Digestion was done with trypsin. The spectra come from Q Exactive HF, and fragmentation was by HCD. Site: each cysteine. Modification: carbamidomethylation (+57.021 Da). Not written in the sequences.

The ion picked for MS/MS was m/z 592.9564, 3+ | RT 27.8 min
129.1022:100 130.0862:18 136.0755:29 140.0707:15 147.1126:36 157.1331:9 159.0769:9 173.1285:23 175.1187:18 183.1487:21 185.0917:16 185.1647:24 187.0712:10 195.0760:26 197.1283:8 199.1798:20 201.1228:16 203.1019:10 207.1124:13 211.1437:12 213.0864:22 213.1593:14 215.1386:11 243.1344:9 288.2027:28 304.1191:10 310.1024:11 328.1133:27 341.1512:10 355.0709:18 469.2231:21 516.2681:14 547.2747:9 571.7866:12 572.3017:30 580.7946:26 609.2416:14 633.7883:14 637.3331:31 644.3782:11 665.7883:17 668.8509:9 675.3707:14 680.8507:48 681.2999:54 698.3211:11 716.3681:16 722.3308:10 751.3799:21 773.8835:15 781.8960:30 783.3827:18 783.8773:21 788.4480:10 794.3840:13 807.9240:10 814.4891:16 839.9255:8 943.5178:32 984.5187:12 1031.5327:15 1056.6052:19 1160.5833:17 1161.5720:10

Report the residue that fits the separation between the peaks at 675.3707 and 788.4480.
Subtraction gives 113.0773, which matches the residue mass of leucine or isoleucine (L/I) (113.0841).

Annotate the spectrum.
y1 +K 147.11, y5 547.27, y6 +K 675.37, y7 +L 788.45, y9 +DQ 1031.53, y9 2+ 516.27, y10 +E 1160.58, y10 2+ 580.79, y11 2+ +L 637.33, y12 2+ +S 680.85, y13 2+ +A 716.37, y14 2+ +D 773.88, y1-H2O 129.10, y1-NH3 130.09, y10-H2O 2+ 571.79, b2-H2O 213.09, b3-H2O 328.11, a2 203.10

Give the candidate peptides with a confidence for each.
1. ETDASLEDQLKEAAEK, 0.99

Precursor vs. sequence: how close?
Calculated m/z: 592.9548; error: +2.7 ppm.